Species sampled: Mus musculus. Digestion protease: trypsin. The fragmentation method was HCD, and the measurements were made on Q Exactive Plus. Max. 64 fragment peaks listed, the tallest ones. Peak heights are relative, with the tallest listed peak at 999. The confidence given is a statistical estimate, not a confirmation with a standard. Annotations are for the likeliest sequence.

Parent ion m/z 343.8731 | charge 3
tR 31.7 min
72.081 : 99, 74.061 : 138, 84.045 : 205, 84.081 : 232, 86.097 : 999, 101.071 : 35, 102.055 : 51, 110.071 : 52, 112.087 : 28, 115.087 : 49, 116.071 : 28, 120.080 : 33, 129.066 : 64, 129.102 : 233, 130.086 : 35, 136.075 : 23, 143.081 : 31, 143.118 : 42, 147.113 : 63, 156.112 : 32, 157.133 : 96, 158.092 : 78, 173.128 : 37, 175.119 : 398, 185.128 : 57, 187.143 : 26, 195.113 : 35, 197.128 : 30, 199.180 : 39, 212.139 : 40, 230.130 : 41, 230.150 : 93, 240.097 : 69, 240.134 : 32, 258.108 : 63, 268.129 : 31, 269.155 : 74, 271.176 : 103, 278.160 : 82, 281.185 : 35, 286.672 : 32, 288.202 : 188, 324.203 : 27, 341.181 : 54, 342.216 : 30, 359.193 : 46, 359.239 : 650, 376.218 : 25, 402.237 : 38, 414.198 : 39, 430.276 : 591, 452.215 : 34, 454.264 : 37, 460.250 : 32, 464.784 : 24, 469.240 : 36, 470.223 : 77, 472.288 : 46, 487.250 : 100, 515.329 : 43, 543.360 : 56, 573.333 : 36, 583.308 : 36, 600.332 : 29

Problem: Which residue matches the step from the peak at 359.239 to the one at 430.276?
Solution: The gap equals 71.037 and corresponds to alanine (A), which has a residue mass of 71.037.

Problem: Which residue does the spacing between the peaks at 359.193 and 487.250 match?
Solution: Difference 128.057, in line with glutamine (Q) (residue mass 128.059).

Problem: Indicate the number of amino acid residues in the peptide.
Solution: The peptide is 9 residues long.

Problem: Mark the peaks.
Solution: 74.061 -> a1; 84.045 -> imm. E-H2O; 84.081 -> imm. K-NH3; 86.097 -> imm. L/I; 101.071 -> imm. Q; 102.055 -> imm. E; 112.087 -> imm. R-NH3; 115.087 -> internal AA-CO; 143.081 -> internal AA; 157.133 -> internal LA-CO; 158.092 -> y1-NH3; 175.119 -> y1; 185.128 -> internal LA; 212.139 -> b2-H2O; 230.150 -> b2; 240.097 -> internal EQ-H2O; 258.108 -> internal EQ; 271.176 -> y2-NH3; 288.202 -> y2; 341.181 -> b3-H2O; 342.216 -> y3-NH3; 359.193 -> b3; 359.239 -> y3; 430.276 -> y4; 464.784 -> y8++; 469.240 -> b4-H2O; 470.223 -> b4-NH3; 487.250 -> b4; 543.360 -> y5; 583.308 -> b5-NH3; 600.332 -> b5

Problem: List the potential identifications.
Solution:
  TKEQLAALR, probability 99%

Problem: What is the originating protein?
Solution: ATPase inhibitor, mitochondrial (Atp5if1, O35143), residues 63 to 71.

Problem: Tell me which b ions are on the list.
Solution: b2, b3, b4 and b5.

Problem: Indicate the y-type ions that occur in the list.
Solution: y1, y2, y3, y4, y5 and y8.

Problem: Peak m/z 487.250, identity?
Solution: m/z 487.250 represents b4, namely the first 4 residues (TKEQ), charge 1+.